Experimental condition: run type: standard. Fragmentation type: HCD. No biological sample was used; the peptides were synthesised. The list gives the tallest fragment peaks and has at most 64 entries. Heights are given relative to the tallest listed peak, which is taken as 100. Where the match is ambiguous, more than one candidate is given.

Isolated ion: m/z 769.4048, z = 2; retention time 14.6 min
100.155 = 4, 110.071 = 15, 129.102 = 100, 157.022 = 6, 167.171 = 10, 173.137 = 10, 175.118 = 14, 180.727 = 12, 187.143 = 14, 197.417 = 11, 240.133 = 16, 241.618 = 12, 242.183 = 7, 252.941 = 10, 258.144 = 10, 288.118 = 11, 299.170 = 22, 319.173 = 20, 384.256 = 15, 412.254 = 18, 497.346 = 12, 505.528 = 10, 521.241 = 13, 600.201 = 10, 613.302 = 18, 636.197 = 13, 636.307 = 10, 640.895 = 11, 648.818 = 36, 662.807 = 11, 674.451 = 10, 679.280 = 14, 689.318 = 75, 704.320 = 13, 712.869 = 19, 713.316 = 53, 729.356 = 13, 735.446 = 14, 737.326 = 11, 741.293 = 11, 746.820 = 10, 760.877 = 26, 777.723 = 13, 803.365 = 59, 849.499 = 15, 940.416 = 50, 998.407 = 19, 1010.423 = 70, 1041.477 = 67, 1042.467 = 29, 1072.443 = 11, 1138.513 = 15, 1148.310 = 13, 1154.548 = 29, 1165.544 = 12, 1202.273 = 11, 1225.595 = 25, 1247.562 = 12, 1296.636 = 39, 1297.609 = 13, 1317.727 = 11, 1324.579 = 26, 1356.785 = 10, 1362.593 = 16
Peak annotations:
110.071: imm(H)
175.118: y1
242.183: b2
319.173: y3
384.256: b4
497.346: b5
521.241: y10^2
613.302: y12^2
648.818: y13^2
689.318: y7
712.869: y14^2
735.446: b7
803.365: y8
849.499: b8
940.416: y9
1041.477: y10
1154.548: y11
1225.595: y12
1296.636: y13
Sequence: LKAALTHNPSGEGSR
Certainty: very high, 99%
Modified residues: none | Calculated monoisotopic mass: 1536.8009 Da | Intensity explained: 41% | Bonds covered: 10 of 14